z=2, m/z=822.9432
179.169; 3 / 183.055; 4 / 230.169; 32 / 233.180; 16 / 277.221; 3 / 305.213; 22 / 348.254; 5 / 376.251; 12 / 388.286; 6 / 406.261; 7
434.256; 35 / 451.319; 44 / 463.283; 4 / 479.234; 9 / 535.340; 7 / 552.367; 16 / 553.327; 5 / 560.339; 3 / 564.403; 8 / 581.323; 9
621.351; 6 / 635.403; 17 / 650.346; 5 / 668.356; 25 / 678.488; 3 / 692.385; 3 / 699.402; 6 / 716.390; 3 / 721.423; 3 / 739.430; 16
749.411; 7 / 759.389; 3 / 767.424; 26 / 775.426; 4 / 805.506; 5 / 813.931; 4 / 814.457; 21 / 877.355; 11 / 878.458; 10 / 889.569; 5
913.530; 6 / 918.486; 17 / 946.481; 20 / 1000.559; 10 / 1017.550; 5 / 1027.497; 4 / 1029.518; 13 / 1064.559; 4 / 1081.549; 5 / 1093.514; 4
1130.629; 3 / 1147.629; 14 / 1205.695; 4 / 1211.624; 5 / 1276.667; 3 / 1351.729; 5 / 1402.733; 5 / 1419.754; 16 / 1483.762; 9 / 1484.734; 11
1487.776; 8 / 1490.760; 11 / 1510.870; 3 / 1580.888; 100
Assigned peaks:
m/z 305.213: tag ion
m/z 406.261: a1+
m/z 434.256: b1+
m/z 451.319: y1+
m/z 535.340: y2-NH3+
m/z 552.367: y2+
m/z 553.327: a2+
m/z 581.323: b2+
m/z 650.346: b3-H2O+
m/z 668.356: b3+
m/z 739.430: a4+
m/z 749.411: b4-H2O+
m/z 767.424: b4+
m/z 813.931: parent-H2O++
m/z 878.458: y4+
m/z 1064.559: y6+
m/z 1093.514: b6+
m/z 1211.624: y7+
Proposed peptide: (tmtpro)-EFSVYM(diox)TK(tmtpro)
Est. probability: 90%
Modified residues: a TMTpro tag on the N-terminus, dioxidation on M6 and a TMTpro tag on K8
Molecular formula: C62[13C]14H119N11[15N]4O22S
Calculated mass: 1643.8726 Da
Error: -0.5 ppm
Matched intensity: 35%
Protein match: Aspartate aminotransferase, mitochondrial (Got2, P05202)
Position in protein: 397-404
Organism: Mus musculus
Measured neutral mass: 1643.872 Da

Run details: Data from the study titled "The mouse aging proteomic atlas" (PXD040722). Taxonomy: Mus musculus. Conditions of this sample: strain: C57BL/6J; genotype: wild type; mixed in run: ages 6, 15, 24 and 30 months. The protease used was trypsin. Tandem mass spectra were obtained on Orbitrap Fusion Lumos.